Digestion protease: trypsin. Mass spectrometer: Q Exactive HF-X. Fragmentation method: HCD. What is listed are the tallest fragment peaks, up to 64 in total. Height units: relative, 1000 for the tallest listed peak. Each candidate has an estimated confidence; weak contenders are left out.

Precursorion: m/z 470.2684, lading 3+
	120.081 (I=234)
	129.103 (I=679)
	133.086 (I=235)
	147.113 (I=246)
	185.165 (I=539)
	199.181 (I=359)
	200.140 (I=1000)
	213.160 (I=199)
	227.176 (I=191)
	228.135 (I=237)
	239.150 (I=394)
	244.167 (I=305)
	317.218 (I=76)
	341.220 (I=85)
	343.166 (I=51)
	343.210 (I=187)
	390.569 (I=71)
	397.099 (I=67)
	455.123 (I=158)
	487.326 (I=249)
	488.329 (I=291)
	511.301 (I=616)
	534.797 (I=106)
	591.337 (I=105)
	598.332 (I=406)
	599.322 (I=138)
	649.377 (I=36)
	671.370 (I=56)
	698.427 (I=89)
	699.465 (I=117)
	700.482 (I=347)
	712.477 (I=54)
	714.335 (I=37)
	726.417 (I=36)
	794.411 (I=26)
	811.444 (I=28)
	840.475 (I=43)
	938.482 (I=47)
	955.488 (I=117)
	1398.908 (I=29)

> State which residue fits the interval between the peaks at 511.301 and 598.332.
The separation is 87.031, consistent with serine (S) at residue mass 87.032.

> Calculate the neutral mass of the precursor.
1407.783 Da; that is (m/z − 1.00728) times 3.

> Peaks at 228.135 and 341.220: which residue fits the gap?
With a residue mass of 113.084, leucine or isoleucine (L/I) matches the gap of 113.085.

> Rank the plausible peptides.
NIILDNKSPAPAR [99%]

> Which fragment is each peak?
200.140	a2+
228.135	b2+
341.220	b3+
343.210	y3+
511.301	y5+
534.797	y10++
591.337	y11++
598.332	y6+
840.475	y8+

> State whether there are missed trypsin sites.
1 found, after K7.

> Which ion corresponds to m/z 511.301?
m/z 511.301 is due to y5+, that is, the last 5 residues (PAPAR), charge 1+.

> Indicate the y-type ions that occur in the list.
y3, y5, y6, y8, y10 and y11.

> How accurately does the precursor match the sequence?
The mass error is 0.0 ppm, as the calculated m/z is 470.2684.